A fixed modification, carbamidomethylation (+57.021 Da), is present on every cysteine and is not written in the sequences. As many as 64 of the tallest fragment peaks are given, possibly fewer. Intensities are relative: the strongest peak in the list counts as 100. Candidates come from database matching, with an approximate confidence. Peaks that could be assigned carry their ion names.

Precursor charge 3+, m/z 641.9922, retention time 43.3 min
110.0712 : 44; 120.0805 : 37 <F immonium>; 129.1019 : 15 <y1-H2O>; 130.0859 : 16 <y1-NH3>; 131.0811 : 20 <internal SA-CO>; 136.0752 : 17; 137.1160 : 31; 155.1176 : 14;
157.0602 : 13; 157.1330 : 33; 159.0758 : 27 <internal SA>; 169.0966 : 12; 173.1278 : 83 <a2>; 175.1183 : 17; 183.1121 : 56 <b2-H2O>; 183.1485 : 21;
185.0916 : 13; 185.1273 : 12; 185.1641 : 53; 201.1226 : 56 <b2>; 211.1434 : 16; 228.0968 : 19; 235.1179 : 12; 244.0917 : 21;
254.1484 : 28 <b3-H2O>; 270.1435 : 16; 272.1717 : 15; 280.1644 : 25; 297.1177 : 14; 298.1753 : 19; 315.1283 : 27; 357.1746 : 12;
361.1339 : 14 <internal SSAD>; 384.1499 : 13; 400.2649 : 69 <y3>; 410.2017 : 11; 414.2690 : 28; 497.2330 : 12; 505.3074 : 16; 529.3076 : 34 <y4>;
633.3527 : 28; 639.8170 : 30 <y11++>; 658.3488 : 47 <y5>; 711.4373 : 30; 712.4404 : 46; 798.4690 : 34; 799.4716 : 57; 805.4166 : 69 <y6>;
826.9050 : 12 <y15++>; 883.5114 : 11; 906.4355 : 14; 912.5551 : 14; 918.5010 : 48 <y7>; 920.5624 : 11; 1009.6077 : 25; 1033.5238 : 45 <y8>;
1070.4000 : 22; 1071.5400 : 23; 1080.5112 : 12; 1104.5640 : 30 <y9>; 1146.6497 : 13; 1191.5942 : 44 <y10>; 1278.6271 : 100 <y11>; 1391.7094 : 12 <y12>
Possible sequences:
#1 LSASSSISSADLFEEPRK, near certain
PTMs: none | Chemical formula: C82H134N22O31 | Monoisotopic mass: 1922.9585 Da | Bond coverage: 12 of 17 | Protein match: ADP-ribosylation factor GTPase-activating protein 3 (ARFGAP3, Q9NP61) | Protein positions: 450-467

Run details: Sample origin: Homo sapiens. Sample details: strain: HEK293; material: cells; extract: total proteome; method: SILAC labelling; fraction: 13. enzyme=trypsin. Dissociation method: HCD.